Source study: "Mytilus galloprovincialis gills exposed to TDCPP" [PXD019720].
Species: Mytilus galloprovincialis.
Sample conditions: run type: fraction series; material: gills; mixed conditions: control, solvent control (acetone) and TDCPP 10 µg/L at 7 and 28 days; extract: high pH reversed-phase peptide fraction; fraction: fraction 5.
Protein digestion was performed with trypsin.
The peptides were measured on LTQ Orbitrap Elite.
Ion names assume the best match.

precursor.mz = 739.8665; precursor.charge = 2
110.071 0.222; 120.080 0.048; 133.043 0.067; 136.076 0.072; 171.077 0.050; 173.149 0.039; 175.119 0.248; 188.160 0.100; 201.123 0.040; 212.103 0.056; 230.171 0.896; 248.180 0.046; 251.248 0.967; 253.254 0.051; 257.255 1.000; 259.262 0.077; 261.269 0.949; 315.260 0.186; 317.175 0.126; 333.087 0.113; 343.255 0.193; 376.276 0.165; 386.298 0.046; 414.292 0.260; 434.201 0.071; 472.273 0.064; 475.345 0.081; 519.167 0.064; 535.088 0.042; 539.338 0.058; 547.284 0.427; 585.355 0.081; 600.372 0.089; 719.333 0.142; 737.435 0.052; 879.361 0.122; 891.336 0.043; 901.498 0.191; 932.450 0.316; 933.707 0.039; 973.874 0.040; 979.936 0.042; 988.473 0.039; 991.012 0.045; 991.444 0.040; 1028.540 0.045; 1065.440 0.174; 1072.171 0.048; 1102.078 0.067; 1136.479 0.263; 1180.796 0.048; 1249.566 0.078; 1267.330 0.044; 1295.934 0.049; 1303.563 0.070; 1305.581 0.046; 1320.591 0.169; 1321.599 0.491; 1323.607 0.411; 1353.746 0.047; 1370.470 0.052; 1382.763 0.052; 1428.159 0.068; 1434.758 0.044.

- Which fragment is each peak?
  175.119 is y1 +R | 434.201 is y4 +SGD | 547.284 is y5 +I | 719.333 is y7 +GD | 879.361 is y8 +C(cam) | 1065.440 is y9 +W | 1136.479 is y10 +A | 343.255 is b1 +(tmt)-L | 414.292 is b2 +A | 600.372 is b3 +W | 932.450 is b6 +C(cam)GD | 315.260 is a1 | 386.298 is a2 | 333.087 is int C(cam)GD | 519.167 is int WC(cam)GD | 133.043 is imm. C(cam) | 230.171 is tag ion

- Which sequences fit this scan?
  (tmt)-LAWC(cam)GDISGDR [0.99]

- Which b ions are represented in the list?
  b1, b2, b3 and b6.

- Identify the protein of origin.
  Nesprin-1 (MGAL_10B088968, A0A8B6F2T3), residues 86 to 96 (not unique: other genes encoding it, 2).

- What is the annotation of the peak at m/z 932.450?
  What appears at m/z 932.450 is b6, namely the first 6 residues (LAWCGD), charge 1+.